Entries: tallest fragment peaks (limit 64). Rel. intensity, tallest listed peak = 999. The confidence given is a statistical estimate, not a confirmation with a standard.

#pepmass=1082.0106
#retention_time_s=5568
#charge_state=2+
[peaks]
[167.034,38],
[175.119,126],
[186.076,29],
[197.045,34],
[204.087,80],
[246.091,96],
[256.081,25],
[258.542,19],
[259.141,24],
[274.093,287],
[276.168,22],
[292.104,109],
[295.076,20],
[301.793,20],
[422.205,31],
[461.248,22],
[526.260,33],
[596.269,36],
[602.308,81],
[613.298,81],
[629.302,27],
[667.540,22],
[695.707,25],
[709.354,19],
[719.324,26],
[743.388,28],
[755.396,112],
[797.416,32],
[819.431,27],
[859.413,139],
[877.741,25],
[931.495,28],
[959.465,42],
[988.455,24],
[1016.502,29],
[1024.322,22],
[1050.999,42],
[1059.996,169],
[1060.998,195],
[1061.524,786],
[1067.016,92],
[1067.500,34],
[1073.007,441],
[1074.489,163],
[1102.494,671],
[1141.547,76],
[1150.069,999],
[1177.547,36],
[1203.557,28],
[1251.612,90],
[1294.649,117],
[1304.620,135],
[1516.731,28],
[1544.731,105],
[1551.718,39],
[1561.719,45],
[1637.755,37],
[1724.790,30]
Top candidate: MNISRQEQDTYALSSYTR (very high)
Monoisotopic mass: 2162.0062 Da; Explained intensity: 48%; From protein: Acetyl-CoA acetyltransferase, mitochondrial (Acat1, Q8QZT1); Neutral mass: 2162.007 Da
Peaks accounted for:
m/z 175.119: y1
m/z 246.091: b2
m/z 259.141: y2-NH3
m/z 276.168: y2
m/z 422.205: y3-NH3
m/z 526.260: y4
m/z 596.269: y5-NH3
m/z 602.308: b5
m/z 613.298: y5
m/z 709.354: y6-NH3
m/z 719.324: b12++
m/z 797.416: y7
m/z 859.413: b7
m/z 959.465: y16++
m/z 1016.502: y17++
m/z 1061.524: y9
m/z 1073.007: parent-H2O++
m/z 1102.494: b9
m/z 1203.557: b10
m/z 1304.620: y11
m/z 1561.719: y13
m/z 1637.755: b14
m/z 1724.790: b15

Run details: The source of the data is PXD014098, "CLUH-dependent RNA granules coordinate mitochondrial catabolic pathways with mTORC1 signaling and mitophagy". This sample is of Mus musculus origin. The sample: material: primary hepatocytes; genotype: liver-specific Cluh knockout. Protease: trypsin. Acquired on Q Exactive with HCD.